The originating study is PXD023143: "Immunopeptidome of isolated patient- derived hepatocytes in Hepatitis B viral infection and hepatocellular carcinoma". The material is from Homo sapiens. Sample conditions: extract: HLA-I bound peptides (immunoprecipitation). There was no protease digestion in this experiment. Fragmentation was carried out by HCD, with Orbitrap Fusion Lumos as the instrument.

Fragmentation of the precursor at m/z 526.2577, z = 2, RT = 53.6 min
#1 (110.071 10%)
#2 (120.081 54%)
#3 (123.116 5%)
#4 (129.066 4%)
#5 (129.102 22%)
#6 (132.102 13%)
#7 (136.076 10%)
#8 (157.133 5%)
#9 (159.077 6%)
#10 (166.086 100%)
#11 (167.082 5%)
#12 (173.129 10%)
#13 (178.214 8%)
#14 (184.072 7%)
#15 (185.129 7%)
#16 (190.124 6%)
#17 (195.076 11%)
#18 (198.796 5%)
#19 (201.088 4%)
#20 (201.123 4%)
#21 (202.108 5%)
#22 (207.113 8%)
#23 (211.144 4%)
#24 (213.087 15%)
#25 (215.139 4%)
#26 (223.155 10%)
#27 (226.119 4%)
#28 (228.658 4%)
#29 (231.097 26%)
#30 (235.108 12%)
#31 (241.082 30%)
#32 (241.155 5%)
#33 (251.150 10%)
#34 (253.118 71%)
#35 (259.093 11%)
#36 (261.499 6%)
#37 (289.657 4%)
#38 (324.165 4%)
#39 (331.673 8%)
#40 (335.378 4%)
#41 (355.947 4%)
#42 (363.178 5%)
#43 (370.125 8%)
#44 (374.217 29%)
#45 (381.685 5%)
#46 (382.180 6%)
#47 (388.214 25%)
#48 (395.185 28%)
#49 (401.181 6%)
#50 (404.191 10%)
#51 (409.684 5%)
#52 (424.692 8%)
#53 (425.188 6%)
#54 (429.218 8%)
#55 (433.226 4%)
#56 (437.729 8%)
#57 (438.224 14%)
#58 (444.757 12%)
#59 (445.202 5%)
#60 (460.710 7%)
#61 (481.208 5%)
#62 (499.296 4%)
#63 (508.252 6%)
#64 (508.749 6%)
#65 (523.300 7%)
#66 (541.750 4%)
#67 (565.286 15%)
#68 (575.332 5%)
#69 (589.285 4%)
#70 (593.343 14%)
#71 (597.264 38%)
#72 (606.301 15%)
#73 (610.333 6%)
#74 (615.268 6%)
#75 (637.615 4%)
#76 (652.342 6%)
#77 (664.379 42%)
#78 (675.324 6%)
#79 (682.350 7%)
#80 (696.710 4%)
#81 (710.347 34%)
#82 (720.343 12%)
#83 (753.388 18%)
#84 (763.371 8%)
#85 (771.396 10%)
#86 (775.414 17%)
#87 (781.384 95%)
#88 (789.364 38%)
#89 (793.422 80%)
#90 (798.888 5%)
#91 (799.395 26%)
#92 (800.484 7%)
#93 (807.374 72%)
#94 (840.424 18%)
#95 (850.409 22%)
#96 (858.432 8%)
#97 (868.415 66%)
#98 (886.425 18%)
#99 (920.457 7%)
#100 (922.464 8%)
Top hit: EEEARLASF
Est. probability: 99%
Modified residues: none | Calculated mass: 1050.4982 Da | Precursor mass error: +2.5 ppm | Matched intensity: 53% | Backbone bonds with an ion: 7 of 8 | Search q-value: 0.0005 | From protein: Baculoviral IAP repeat-containing protein 1 (NAIP, Q13075) | Measured neutral mass: 1050.501 Da
Interpreted peaks:
120.081: imm F
157.133: int(LA-CO)
159.077: int(AS)
166.086: y1
185.129: int(LA)
201.088: int(EA)
231.097: a2
235.108: y2-H2O
241.082: b2-H2O
253.118: y2
259.093: b2
370.125: b3-H2O
575.332: y5-H2O
593.343: y5
597.264: b5-H2O
615.268: b5
664.379: y6
710.347: b6-H2O
771.396: a7
775.414: y7-H2O
781.384: b7-H2O
793.422: y7
799.395: b7
858.432: a8
868.415: b8-H2O
886.425: b8
922.464: y8